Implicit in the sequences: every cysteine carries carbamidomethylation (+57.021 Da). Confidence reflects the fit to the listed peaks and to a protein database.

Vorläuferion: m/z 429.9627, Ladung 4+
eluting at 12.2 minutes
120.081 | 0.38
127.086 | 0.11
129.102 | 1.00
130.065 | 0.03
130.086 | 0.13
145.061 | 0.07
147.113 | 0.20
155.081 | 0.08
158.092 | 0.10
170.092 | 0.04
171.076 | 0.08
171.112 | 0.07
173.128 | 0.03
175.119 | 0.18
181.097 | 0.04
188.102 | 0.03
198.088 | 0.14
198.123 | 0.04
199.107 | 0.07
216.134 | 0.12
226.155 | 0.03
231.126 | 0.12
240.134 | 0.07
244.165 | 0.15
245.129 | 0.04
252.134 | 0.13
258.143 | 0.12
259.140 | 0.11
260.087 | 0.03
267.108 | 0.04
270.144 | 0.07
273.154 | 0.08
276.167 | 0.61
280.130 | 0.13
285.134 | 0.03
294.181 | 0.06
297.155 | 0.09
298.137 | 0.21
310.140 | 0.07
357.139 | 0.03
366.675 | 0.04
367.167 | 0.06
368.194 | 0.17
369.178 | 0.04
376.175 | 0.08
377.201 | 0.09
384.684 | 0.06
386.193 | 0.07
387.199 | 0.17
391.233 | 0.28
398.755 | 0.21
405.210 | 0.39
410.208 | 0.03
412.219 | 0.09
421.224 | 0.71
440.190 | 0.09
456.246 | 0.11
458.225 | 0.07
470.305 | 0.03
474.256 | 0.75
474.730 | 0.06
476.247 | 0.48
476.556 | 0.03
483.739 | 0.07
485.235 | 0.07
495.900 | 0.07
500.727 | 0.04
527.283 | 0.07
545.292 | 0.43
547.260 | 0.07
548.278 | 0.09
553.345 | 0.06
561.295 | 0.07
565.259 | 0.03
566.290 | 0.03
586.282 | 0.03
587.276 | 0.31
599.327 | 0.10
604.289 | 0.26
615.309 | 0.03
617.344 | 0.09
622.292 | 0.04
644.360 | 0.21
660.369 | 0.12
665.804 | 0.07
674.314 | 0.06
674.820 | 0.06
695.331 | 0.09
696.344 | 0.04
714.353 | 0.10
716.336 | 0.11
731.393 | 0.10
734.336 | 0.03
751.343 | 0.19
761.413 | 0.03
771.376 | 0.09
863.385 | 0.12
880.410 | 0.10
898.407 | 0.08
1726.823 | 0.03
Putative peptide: SKGPSDKHEFQAETR
Est. probability: 0.99
Mods: none
Calculated monoisotopic mass: 1715.8227 Da
Backbone bonds with an ion: 9 of 14
From protein: TRAP1 (MEDL_12079, A0A8S3QNR0)
Location: 98-112
Measured neutral mass: 1715.822 Da
Marked peaks: y2 at 276.167; y4 at 476.247; y3 at 405.210; imm. F at 120.081; y5-NH3 at 587.276; y13++ at 751.343; y1 at 175.119; y3-H2O at 387.199; b2 at 216.134; y7-NH3 at 863.385; y2-NH3 at 259.140; y7 at 880.410; y1-NH3 at 158.092; b3 at 273.154; b9++ at 483.739; b2-NH3 at 199.107; y11-NH3++ at 665.804; b9-H2O++ at 474.730; y11++ M+1 at 674.820; y11++ at 674.314; y10-NH3++ at 622.292; y8-NH3++ at 500.727; b2-H2O at 198.123; b8-H2O++ at 410.208; y6-NH3 at 734.336; internal-GPSD at 357.139

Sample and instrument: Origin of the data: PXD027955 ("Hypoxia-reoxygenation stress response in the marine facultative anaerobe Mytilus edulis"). Sample source (organism): Mytilus edulis. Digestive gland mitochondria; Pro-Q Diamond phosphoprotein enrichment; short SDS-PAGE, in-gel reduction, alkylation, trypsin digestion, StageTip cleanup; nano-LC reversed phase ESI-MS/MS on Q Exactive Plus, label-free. Recorded for this sample: material: digestive gland mitochondria; extract: phosphoprotein enrichment; treatment: hypoxia-reoxygenation (10 min anoxia, 15 min reoxygenation). Protein digestion was performed with trypsin.